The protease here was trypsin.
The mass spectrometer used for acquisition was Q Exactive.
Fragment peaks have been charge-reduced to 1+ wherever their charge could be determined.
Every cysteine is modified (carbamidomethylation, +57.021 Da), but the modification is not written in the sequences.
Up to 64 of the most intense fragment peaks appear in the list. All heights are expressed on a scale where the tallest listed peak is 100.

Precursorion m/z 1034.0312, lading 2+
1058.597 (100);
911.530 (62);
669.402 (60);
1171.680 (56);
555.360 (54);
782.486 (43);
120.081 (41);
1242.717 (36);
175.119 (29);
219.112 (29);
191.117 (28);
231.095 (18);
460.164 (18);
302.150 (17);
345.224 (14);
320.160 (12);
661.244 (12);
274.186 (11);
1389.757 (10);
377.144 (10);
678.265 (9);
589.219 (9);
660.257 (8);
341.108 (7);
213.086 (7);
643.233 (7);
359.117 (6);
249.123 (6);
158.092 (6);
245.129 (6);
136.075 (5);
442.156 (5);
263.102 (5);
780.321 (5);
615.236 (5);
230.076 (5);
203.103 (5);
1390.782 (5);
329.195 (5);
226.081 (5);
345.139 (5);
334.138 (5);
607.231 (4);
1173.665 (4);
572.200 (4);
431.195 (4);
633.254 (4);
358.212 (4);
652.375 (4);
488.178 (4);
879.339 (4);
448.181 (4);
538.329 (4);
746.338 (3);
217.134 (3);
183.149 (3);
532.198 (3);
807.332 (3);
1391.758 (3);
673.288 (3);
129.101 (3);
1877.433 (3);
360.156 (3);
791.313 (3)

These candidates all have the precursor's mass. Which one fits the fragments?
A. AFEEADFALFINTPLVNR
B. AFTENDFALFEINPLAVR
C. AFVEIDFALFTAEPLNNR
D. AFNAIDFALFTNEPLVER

B (AFTENDFALFEINPLAVR). Compare the matched b and y ions: 2 for A, 13 for B, 2 for C and 2 for D.

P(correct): 0.99
Fragment annotation: 120.081: imm(F), 158.092: y1-17, 175.119: y1, 191.117: a2, 203.103: int TE-28, 213.086: int TE-18, 219.112: b2, 230.076: int ND, 231.095: int TE, 249.123: int FT, 263.102: int DF, 274.186: y2, 302.150: b3-18, 320.160: b3, 334.138: int DFA, 341.108: int END-18, 345.139: int TEN, 345.224: y3, 359.117: int END, 377.144: int NDF, 431.195: b4-18, 448.181: int NDFA, 460.164: int TEND, 538.329: y5-17, 555.360: y5, 652.375: y6-17, 660.257: b6-18, 661.244: b6-17, 669.402: y6, 678.265: b6, 782.486: y7, 807.332: b7-18, 911.530: y8, 1058.597: y9, 1171.680: y10, 1242.717: y11